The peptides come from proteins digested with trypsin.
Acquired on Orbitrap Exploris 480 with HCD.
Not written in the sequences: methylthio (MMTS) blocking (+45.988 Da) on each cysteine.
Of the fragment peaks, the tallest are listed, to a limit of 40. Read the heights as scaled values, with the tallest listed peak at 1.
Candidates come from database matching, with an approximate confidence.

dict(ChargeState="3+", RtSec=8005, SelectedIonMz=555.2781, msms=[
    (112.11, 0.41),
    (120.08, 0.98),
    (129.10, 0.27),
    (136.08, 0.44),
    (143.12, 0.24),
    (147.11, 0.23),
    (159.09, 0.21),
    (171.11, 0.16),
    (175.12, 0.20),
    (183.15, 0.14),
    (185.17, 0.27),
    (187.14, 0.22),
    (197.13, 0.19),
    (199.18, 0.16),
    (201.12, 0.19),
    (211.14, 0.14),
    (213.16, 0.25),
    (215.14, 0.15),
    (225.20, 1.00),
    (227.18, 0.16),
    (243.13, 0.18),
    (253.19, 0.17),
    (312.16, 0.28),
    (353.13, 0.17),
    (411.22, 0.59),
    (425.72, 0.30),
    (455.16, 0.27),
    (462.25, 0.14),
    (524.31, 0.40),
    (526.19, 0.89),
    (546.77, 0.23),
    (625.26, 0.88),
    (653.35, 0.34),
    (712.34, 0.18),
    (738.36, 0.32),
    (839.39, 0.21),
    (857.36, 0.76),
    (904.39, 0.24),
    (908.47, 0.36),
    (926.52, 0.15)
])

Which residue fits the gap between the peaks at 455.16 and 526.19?
Gap of 71.03 observed, consistent with residue mass 71.04 for alanine (A).

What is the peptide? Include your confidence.
1) LPEWWLTIVACMR 0.99

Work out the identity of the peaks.
159.09: imm W, 175.12: y1, 183.15: a2, 211.14: b2, 455.16: y3, 526.19: y4, 625.26: y5, 712.34: b5, 839.39: y7

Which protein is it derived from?
Acyl-coenzyme A synthetase ACSM5, mitochondrial (Acsm5, Q6AYT9), residues 124 to 136 (other genes whose proteins hold it: 1).

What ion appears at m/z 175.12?
The ion y1 accounts for m/z 175.12: the last residue (R), charge 1+.

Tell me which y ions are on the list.
y1, y3, y4, y5 and y7.

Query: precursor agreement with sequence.
The expected m/z is 555.2768, making the error +2.4 ppm.